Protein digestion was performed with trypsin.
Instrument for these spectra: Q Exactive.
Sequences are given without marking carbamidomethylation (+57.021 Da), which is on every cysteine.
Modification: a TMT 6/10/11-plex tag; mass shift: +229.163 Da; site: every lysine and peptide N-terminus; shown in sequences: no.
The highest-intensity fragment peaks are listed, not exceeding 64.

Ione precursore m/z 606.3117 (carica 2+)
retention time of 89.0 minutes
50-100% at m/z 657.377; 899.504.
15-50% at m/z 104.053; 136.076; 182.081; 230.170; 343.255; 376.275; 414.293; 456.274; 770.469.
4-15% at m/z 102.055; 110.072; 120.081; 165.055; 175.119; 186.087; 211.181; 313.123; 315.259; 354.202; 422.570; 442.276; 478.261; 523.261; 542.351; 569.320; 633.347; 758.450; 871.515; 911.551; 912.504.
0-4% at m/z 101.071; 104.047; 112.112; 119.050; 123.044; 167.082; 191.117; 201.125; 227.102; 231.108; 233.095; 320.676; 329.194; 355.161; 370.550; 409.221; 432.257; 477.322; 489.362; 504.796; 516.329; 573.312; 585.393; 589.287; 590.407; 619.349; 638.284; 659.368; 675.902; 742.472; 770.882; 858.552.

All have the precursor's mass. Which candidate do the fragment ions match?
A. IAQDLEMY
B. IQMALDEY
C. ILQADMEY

Answer: A

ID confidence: 99%
Marked peaks:
101.071	imm(Q)
102.055	imm(E)
104.053	imm(M)
136.076	imm(Y)
182.081	y1
230.170	cleaved tag
313.123	y2
315.259	a1
343.255	b1
414.293	b2
542.351	b3
657.377	b4
742.472	a5
770.469	b5
871.515	a6
899.504	b6